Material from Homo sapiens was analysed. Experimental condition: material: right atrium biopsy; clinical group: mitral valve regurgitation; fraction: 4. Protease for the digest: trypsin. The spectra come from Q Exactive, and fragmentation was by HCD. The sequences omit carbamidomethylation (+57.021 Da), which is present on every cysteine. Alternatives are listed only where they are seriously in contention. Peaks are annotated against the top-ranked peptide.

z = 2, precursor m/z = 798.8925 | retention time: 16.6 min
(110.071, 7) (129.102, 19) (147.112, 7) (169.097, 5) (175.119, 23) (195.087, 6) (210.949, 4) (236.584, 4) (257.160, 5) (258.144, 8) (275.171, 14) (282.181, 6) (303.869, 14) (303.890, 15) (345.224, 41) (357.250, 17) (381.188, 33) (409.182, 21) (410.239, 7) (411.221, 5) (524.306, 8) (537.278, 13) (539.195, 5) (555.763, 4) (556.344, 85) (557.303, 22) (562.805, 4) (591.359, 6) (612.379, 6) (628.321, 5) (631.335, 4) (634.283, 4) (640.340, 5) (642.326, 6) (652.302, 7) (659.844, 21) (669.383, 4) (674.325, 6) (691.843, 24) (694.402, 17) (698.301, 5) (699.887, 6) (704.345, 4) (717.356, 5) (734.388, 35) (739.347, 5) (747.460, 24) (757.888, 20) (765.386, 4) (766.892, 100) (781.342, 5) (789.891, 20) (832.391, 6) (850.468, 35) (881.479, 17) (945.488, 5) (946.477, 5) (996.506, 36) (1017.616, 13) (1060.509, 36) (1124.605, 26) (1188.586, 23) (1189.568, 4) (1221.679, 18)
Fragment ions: 110.071: Imm-H; 175.119: y1; 345.224: y3; 381.188: a4; 409.182: b4; 537.278: b5; 557.303: y5; 634.283: b6-H2O; 640.340: y6-CH4SO; 652.302: b6; 659.844: y12-CH4SO^2+; 691.843: y12^2+; 704.345: y6; 765.386: b7; 766.892: parent-CH4SO^2+; 789.891: parent-H2O^2+; 832.391: y7; 881.479: y8-CH4SO; 945.488: y8; 996.506: y9-CH4SO; 1060.509: y9; 1124.605: y10-CH4SO; 1188.586: y10
Possible identities:
- VDGHKDIQM(+15.99)PDGIR, 99%
Elemental formula: C66H109N21O23S; Monoisotopic mass: 1595.7726 Da; Share of listed intensity explained: 51%; Cleavages seen: 9 of 13; Source protein: Cytoplasmic dynein 1 heavy chain 1 (DYNC1H1, Q14204); Protein positions: 4288-4301